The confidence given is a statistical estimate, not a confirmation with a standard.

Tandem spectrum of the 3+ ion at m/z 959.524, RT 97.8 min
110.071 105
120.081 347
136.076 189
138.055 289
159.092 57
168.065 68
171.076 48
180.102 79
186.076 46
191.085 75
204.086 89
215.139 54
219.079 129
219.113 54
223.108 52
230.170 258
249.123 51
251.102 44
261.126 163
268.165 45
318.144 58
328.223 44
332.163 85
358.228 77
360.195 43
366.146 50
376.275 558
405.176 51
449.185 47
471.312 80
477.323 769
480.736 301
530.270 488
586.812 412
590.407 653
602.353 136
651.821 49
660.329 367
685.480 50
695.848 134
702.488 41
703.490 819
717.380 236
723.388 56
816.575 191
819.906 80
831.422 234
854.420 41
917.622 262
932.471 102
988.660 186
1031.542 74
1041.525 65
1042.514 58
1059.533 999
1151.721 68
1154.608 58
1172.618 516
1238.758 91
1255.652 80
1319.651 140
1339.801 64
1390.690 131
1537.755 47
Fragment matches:
ion	m/z
y1 +K[TMT6plex]	376.275
y2 +T	477.323
y3 +L	590.407
y4 +I	703.490
y5 +I	816.575
y6 +T	917.622
y7 +A	988.660
y8 +Y	1151.721
y9 +S	1238.758
y10 +T	1339.801
b1 +[TMT6plex]-Q	358.228
b2 +L	471.312
b3 +M	602.353
b4 +D	717.380
b5 +N	831.422
b7 +EV	1059.533
b8 +L	1172.618
b9 +M[Oxidation]	1319.651
b10 +A	1390.690
b11 +F	1537.755
y4-H2O	685.480
b7-H2O	1041.525
b7-NH3	1042.514
b8-H2O	1154.608
b9-CH4SO	1255.652
a7	1031.542
int. M[Oxidation]A-CO	191.085
int. TI	215.139
int. M[Oxidation]A	219.079
int. AF	219.113
int. SY-CO	223.108
int. FT	249.123
int. SY	251.102
int. LM[Oxidation]	261.126
int. TII	328.223
int. LM[Oxidation]A	332.163
int. VLM[Oxidation]	360.195
int. M[Oxidation]AF	366.146
imm. F	120.081
imm. Y	136.076
tag ion	230.170
Peptide: [TMT6plex]-QLMDNEVLM[Oxidation]AFTSYATIILTK[TMT6plex]
Probability correct: 99%
Monoisotopic mass: 2875.5481 Da | Matched intensity: 73% | Bonds covered: 19 of 20 | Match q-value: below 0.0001 | Protein match: Microsomal glutathione S-transferase 1 (Mgst1, Q91VS7) | Organism: Mus musculus

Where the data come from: The sample was prepared from Mus musculus. Recorded for this sample: strain: C57BL/6N; sex: male and female mixed in TMT set. Proteins were digested with trypsin. The spectra come from Orbitrap Exploris 240, and fragmentation was by HCD.